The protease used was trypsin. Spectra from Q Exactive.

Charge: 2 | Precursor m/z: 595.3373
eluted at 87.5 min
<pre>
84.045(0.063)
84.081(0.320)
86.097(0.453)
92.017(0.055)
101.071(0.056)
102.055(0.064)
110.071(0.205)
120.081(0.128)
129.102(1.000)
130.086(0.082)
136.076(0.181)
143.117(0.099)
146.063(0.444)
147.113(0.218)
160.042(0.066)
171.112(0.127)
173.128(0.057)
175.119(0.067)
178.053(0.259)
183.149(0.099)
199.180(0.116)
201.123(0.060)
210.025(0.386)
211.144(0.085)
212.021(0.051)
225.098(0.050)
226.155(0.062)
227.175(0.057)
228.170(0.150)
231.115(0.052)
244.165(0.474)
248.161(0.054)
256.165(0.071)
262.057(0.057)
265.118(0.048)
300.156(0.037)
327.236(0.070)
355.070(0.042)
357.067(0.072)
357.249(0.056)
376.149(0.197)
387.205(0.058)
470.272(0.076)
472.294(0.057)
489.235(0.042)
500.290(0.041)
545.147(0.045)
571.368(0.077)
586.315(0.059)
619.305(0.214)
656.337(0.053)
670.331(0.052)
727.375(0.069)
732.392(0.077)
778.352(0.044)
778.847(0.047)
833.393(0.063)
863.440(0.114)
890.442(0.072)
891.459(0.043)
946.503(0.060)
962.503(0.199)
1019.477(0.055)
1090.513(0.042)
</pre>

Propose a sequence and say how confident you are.
1. VKVMLPYDPK	very strong, 99%

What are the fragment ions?
mz,ion
147.113,y1
244.165,y2
619.305,y5
732.392,y6
863.440,y7
962.503,y8
228.170,b2
327.236,b3
571.368,b5
946.503,b8
129.102,y1-H2O
130.086,y1-NH3
226.155,y2-H2O
211.144,b2-NH3
376.149,internal PYD
472.294,internal KVML
489.235,internal LPYD
84.081,Imm-K-NH3
86.097,Imm-L/I
136.076,Imm-Y
Apparently also in the isolation window: VAEYAFQYAK/2 at m/z 595.30, with b2 171.112, b3 300.156, y5 656.337, y6 727.375, y7 890.442, y8 1019.477, y9 1090.513